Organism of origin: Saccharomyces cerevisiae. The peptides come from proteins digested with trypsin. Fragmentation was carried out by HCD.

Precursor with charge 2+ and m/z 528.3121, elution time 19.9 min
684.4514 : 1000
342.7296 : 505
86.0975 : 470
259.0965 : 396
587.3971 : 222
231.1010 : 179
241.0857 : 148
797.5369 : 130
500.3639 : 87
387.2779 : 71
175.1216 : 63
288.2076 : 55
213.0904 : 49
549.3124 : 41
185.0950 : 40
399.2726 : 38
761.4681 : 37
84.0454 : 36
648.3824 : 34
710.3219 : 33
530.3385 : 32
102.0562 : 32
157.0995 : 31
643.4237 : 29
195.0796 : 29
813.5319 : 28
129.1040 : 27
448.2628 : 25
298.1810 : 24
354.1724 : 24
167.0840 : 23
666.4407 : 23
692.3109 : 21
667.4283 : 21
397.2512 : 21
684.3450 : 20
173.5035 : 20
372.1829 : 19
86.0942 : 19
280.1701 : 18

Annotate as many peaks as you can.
{"684.4514": "y6", "342.7296": "y6 2+", "86.0975": "imm L/I", "259.0965": "b2", "587.3971": "y5", "231.1010": "a2", "241.0857": "b2-H2O", "797.5369": "y7", "500.3639": "y4", "387.2779": "y3", "175.1216": "y1", "288.2076": "y2", "185.0950": "internal PS", "399.2726": "y7 2+", "84.0454": "imm E-H2O", "102.0562": "a1", "157.0995": "internal PS-CO", "298.1810": "internal LPS", "354.1724": "b3-H2O", "167.0840": "internal PS-H2O", "666.4407": "y6-H2O", "667.4283": "y6-NH3", "397.2512": "internal PSLV", "372.1829": "b3", "280.1701": "internal LPS-H2O"}

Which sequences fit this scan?
EELPSLVLR
ID confidence: 0.99

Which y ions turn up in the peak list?
y1, y2, y3, y4, y5, y6 and y7.

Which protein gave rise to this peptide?
Multifunctional protein URA2 (URA2, P07259), residues 903 to 911.

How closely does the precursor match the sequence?
With a calculated m/z of 528.3084, the error comes to +7.0 ppm.

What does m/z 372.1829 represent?
The signal at m/z 372.1829 corresponds to b3, namely the first 3 residues (EEL), charge 1+.